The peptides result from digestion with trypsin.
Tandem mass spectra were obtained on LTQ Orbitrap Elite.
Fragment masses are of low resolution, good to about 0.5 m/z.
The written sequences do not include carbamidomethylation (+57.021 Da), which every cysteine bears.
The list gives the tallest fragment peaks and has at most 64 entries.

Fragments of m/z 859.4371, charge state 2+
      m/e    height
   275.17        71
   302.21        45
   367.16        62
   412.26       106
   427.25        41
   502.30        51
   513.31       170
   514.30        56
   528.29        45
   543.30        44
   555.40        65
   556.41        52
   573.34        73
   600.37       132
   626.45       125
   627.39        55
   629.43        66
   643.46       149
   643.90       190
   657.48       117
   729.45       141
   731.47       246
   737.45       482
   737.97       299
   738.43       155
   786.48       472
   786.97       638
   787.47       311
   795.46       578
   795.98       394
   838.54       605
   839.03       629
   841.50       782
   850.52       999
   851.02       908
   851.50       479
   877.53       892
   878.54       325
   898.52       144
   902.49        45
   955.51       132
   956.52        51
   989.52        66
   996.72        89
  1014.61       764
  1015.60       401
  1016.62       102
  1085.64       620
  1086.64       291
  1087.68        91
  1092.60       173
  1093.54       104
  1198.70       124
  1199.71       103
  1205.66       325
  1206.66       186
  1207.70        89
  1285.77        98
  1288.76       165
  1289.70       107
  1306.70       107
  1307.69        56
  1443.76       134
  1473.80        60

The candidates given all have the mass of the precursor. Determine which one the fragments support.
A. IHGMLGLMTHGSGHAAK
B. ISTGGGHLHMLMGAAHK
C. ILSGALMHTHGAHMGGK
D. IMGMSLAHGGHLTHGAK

The answer is D. Ion types: b and y; matched: 5 for A, 2 for B, 6 for C and 22 for D.

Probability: 99%
Labelled peaks: y(3) (275.17), b(3) (302.21), y(4) (412.26), b(5)-H2O (502.30), y(5) (513.31), y(5) M+1 (514.30), y(11) 2+ (543.30), y(6) (626.45), y(6) M+1 (627.39), y(13) 2+ (643.46), y(15) 2+ (737.45), b(16) 2+ (786.48), b(8) (841.50), precursor-H2O 2+ (850.52), y(9) (877.53), y(9) M+1 (878.54), b(9) (898.52), b(10) (955.51), b(10) M+1 (956.52), y(10) (1014.61), y(10) M+1 (1015.60), y(11) (1085.64), y(11) M+1 (1086.64), b(11) (1092.60), b(11) M+1 (1093.54), y(12) (1198.70), y(12) M+1 (1199.71), b(12) (1205.66), b(12) M+1 (1206.66), y(13) (1285.77), b(13)-H2O (1288.76), b(13)-H2O M+1 (1289.70), b(13) (1306.70), b(13) M+1 (1307.69), b(14) (1443.76), y(15) (1473.80)